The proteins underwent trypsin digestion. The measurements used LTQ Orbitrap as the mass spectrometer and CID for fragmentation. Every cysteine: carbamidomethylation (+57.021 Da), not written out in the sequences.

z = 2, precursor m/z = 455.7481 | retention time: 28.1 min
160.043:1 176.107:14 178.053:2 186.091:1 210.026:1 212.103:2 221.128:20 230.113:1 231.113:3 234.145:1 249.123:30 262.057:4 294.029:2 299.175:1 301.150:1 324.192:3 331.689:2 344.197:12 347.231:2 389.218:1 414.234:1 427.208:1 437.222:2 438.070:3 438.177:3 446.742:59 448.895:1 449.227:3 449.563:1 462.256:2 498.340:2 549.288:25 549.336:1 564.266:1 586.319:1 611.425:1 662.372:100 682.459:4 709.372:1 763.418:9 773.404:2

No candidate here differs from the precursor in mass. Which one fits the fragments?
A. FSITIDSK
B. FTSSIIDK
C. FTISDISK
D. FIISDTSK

FTISDISK, choice C. For the b and y ions, the match counts are 3 for A, 4 for B, 9 for C and 2 for D.

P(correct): 0.99
Annotation: 221.128 is a2 | 231.113 is b2-18 | 234.145 is y2 | 249.123 is b2 | 331.689 is y6^2+ | 344.197 is b3-18 | 347.231 is y3 | 446.742 is precursor-18^2+ | 462.256 is y4 | 549.288 is y5 | 564.266 is b5 | 662.372 is y6 | 763.418 is y7